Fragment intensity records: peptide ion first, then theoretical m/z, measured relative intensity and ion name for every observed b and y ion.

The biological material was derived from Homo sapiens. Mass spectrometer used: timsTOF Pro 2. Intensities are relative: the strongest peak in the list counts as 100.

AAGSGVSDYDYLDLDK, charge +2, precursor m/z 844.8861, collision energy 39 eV
344.156 100 b(5)
375.224 81 y(3)
443.225 36 b(6)
490.251 58 y(4)
530.257 51 b(7)
766.398 55 y(6)
881.425 8 y(7)
923.374 20 b(10)
1044.488 34 y(8)
1159.515 37 y(9)
1199.521 40 b(12)
1246.547 98 y(10)
1345.616 20 y(11)
1402.637 22 y(12)

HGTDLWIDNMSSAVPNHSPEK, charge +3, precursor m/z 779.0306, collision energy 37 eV
373.208 78 y(3)
411.162 32 b(4)
460.240 84 y(4)
524.246 38 b(5)
526.743 81 b(9)++
597.299 100 y(5)
635.780 29 b(11)++
699.328 66 y(13)++
710.326 46 b(6)
711.342 35 y(6)
808.395 91 y(7)
823.410 50 b(7)
907.463 10 y(8)
938.426 72 b(17)++
938.437 58 b(8)
978.500 18 y(9)
1052.480 52 b(9)
1065.532 31 y(10)
1071.002 24 y(19)++
1099.513 24 y(20)++
1152.564 76 y(11)
1270.552 11 b(11)
1283.605 9 y(12)
1397.648 63 y(13)

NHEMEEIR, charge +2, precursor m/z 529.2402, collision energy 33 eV
252.109 78 b(2)
288.203 36 y(2)
381.152 62 b(3)
417.246 100 y(3)
512.192 32 b(4)
546.288 52 y(4)
641.235 23 b(5)
677.329 43 y(5)
770.277 64 b(6)
806.371 78 y(6)

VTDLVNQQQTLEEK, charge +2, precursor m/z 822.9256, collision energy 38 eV
276.155 84 y(2)
316.150 76 b(3)
405.198 40 y(3)
429.234 85 b(4)
518.282 100 y(4)
528.303 68 b(5)
619.330 33 y(5)
642.346 71 b(6)
747.388 48 y(6)
770.404 29 b(7)
875.447 55 y(7)
898.463 60 b(8)
1003.505 37 y(8)
1026.521 13 b(9)
1117.548 75 y(9)
1216.617 63 y(10)
1444.728 65 y(12)

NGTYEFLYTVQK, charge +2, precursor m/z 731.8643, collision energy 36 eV
475.287 100 y(4)
638.351 40 y(5)
898.503 37 y(7)
1027.546 73 y(8)
1190.609 23 y(9)

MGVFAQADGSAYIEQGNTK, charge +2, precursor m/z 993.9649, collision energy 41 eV
248.160 85 y(2)
419.225 99 y(4)
506.243 67 b(5)
547.283 34 y(5)
634.302 66 b(6)
676.326 100 y(6)
705.339 61 b(7)
820.366 29 b(8)
952.473 27 y(8)
964.419 58 b(10)
1023.511 74 y(9)
1167.564 70 y(11)
1198.520 43 b(12)
1282.591 36 y(12)
1353.628 27 y(13)
1552.724 45 y(15)

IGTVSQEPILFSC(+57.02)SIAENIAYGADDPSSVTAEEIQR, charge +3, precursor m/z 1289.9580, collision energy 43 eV
545.304 76 y(4)
608.812 60 y(11)++
674.347 11 y(5)
715.362 62 b(7)
745.384 54 y(6)
759.358 64 y(14)++
846.432 49 y(7)
904.919 36 y(17)++
925.499 61 b(9)
961.461 75 y(18)++
1038.583 20 b(10)
1185.651 23 b(11)
1218.580 51 y(23)++
1298.595 100 y(24)++
1331.644 57 y(12)
1342.111 83 y(25)++
1415.645 54 y(26)++
1574.729 10 y(15)

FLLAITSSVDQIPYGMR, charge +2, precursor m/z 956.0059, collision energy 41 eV
363.181 45 y(3)
374.244 42 b(3)
445.281 36 b(4)
558.365 23 b(5)
623.297 100 y(5)
659.413 48 b(6)
736.381 58 y(6)
833.477 23 b(8)
864.440 34 y(7)
932.545 52 b(9)
979.467 99 y(8)
1078.535 35 y(9)
1165.567 41 y(10)
1252.599 19 y(11)
1353.647 18 y(12)

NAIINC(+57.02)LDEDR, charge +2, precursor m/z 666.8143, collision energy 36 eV
299.171 53 b(3)
534.215 86 y(4)
647.299 85 y(5)
807.330 83 y(6)
921.373 100 y(7)
1034.457 85 y(8)
1147.541 76 y(9)

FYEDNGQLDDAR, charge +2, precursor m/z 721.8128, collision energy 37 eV
246.156 72 y(2)
311.139 63 b(2)
361.183 52 y(3)
440.182 34 b(3)
476.210 89 y(4)
555.209 23 b(4)
589.294 100 y(5)
669.251 14 b(5)
717.353 32 y(6)
726.273 35 b(6)
774.374 32 y(7)
888.417 46 y(8)
967.416 7 b(8)
1003.444 79 y(9)
1082.443 39 b(9)
1132.487 44 y(10)
1295.550 6 y(11)

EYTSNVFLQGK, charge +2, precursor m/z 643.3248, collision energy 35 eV
204.134 8 y(2)
293.113 30 b(2)
332.193 68 y(3)
394.161 33 b(3)
445.277 83 y(4)
592.345 100 y(5)
691.414 27 y(6)
805.457 57 y(7)
841.373 37 b(7)
892.489 9 y(8)
993.536 37 y(9)
1156.600 25 y(10)